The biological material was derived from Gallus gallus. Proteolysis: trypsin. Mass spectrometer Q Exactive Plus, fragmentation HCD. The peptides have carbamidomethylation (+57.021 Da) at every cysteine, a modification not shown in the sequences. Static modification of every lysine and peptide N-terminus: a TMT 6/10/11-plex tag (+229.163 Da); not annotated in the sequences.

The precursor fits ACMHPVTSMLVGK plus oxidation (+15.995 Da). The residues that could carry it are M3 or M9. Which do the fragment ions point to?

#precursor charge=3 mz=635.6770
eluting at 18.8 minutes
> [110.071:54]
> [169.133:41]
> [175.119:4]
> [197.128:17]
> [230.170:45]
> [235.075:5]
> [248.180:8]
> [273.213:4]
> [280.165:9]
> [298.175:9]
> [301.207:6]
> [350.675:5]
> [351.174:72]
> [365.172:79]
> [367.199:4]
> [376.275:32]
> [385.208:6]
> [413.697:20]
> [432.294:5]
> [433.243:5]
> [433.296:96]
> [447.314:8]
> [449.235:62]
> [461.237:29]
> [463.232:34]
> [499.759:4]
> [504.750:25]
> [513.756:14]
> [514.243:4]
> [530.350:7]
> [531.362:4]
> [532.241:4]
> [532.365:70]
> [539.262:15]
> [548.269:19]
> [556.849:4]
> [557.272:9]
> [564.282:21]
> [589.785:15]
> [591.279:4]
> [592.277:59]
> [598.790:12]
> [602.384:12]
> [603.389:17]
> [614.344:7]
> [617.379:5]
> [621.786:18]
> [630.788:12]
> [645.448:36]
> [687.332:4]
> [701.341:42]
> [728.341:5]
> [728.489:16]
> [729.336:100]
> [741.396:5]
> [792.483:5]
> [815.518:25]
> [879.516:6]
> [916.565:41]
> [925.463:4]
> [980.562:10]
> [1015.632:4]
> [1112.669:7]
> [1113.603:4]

Agreement with b(4)++ at 365.172, b(3) at 592.277 and b(4) at 729.336 is found for M9 but not for M3. Modification site M9, peptide ACMHPVTSM[Oxidation]LVGK.

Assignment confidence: 99%
Identified fragments:
  729.336 b(4)
  433.296 y(2)
  365.172 b(4)++
  532.365 y(3)
  592.277 b(3)
  110.071 immonium H
  230.170 cleaved tag
  701.341 a(4)
  169.133 internal-PV-CO
  916.565 y(7)-CH4SO
  645.448 y(4)
  463.232 b(6)++
  376.275 y(1)
  461.237 b(2)
  504.750 b(7)-H2O++
  815.518 y(6)-CH4SO
  564.282 a(3)
  413.697 b(5)++
  548.269 b(8)-H2O++
  621.786 b(9)-H2O++
  197.128 internal-PV
  728.489 y(5)-CH4SO
  513.756 b(7)++
  630.788 b(9)++
  980.562 y(7)
  557.272 b(8)++
  298.175 internal-PVT
  280.165 internal-PVT-H2O
  614.344 precursor-CH4SO+++
  301.207 b(1)
  385.208 internal-PVTS
  879.516 y(6)
  433.243 a(2)
  235.075 internal-SM[Oxidation]
  792.483 y(5)
  925.463 b(6)
  273.213 a(1)
  532.241 internal-PVTSM[Oxidation]
  687.332 b(10)++
  1015.632 y(8)-CH4SO